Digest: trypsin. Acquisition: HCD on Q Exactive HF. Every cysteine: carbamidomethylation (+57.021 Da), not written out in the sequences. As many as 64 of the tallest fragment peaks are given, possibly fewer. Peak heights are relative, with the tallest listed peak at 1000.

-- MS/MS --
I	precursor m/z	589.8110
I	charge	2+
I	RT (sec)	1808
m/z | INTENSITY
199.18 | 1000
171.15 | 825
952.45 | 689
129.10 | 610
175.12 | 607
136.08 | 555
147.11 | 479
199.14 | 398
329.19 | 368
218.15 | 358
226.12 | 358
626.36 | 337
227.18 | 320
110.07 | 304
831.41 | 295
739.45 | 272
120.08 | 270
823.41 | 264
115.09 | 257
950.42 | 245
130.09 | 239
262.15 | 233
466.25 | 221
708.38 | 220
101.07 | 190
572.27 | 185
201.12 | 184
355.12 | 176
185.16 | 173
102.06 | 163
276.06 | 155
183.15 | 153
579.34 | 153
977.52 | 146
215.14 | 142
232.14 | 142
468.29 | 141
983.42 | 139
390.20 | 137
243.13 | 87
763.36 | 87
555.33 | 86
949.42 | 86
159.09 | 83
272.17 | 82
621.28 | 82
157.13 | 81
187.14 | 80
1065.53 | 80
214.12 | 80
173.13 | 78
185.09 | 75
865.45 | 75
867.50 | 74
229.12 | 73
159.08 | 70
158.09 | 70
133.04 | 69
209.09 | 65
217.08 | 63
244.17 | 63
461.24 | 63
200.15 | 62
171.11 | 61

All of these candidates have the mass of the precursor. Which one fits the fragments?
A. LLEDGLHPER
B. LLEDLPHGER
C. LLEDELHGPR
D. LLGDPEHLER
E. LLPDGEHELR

Best fit: C

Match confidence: near certain, 99%
Peaks accounted for: 175.12 y1 | 272.17 y2 | 329.19 y3 | 466.25 y4 | 579.34 y5 | 708.38 y6 | 823.41 y7 | 952.45 y8 | 1065.53 y9 | 227.18 b2 | 158.09 y1-NH3 | 199.18 a2 | 102.06 immonium E | 110.07 immonium H